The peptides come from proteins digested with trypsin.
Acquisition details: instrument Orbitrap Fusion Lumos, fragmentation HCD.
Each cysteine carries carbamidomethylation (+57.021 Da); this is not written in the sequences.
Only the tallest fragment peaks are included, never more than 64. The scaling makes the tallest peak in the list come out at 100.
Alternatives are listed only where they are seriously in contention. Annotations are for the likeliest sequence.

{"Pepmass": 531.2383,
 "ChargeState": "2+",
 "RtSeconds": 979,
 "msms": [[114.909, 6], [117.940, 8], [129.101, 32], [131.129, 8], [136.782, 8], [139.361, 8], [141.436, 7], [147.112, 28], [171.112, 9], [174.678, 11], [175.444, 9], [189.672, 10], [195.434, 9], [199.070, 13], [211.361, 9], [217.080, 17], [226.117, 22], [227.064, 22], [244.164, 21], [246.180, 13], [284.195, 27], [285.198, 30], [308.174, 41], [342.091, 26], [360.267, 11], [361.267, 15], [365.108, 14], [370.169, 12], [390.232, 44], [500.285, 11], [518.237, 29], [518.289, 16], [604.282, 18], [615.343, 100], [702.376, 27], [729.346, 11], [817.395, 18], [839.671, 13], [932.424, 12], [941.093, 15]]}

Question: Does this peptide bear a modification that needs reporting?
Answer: Nope.

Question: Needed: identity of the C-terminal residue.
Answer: Lysine, written K.

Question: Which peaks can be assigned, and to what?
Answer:
129.101: y1-H2O
147.112: y1
217.080: a2
226.117: int(PQ)
227.064: b2-H2O
246.180: y2
308.174: y6^2+
342.091: b3-H2O
370.169: int(SPQG)
390.232: y4
500.285: y5-H2O
518.289: y5
615.343: y6
702.376: y7
817.395: y8
932.424: y9

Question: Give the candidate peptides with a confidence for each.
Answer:
- EDDSPQGSVK [0.99]

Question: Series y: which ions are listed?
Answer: y1, y2, y4, y5, y6, y7, y8 and y9.